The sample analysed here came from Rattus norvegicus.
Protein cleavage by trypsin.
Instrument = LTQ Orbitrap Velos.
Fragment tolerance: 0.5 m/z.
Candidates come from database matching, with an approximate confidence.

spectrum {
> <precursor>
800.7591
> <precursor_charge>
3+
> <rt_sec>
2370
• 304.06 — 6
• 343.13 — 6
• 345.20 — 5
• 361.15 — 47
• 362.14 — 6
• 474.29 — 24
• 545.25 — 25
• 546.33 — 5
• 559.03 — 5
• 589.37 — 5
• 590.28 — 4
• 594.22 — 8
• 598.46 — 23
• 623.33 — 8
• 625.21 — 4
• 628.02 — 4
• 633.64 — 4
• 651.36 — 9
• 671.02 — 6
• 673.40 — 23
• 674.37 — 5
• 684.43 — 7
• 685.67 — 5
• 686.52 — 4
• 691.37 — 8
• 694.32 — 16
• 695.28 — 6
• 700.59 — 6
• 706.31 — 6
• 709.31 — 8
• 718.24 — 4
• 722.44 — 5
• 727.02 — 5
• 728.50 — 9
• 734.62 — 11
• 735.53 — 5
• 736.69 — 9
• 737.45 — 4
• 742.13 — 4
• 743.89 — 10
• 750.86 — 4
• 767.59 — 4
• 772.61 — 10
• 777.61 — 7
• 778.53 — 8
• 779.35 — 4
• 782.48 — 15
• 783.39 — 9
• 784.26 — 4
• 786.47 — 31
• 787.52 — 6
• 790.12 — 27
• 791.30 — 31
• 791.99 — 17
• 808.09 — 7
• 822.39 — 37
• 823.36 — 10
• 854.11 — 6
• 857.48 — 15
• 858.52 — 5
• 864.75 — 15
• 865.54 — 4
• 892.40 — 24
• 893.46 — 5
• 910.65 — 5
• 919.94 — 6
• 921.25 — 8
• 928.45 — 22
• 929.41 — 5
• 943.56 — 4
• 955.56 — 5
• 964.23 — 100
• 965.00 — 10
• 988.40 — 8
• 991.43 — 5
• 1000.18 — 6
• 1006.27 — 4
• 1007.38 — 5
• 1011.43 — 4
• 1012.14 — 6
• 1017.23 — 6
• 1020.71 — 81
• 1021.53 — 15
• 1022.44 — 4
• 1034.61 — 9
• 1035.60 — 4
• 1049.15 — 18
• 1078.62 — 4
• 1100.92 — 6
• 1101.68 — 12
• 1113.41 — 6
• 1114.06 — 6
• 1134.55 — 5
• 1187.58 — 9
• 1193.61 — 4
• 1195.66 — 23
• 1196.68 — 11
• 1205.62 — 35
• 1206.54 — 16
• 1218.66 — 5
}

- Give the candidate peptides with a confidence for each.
  #1 AQPAGPTAQPGGTAPGLAALQALGER [0.99]

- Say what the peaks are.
  y2 304.06
y3 361.15
y4 474.29
y5 545.25
y6 673.40
y7 786.47
y8 857.48
y12 1195.66
y12²⁺ 598.46
y14²⁺ 684.43
y17²⁺ 790.12
y18²⁺ 854.11
y22²⁺ 1017.23
b7 623.33
b8 694.32
b9 822.39
b13 1134.55
b14 1205.62
b18²⁺ 772.61
b20²⁺ 864.75
b22²⁺ 964.23
b23²⁺ 1020.71
b24²⁺ 1049.15
y3-H2O 343.13
b14-H2O 1187.58
y9 or b21²⁺ 928.45
y3+i 362.14
y5+i 546.33
y6+i 674.37
b8+i 695.28
y7+i 787.52
b9+i 823.36
y8+i 858.52
y12+i 1196.68
b14+i 1206.54

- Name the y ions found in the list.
  y2, y3, y4, y5, y6, y7, y8, y12, y14, y17, y18 and y22.

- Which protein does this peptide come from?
  Filensin (Bfsp1, Q02435), residues 18 to 43.

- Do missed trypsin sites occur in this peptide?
  There are none.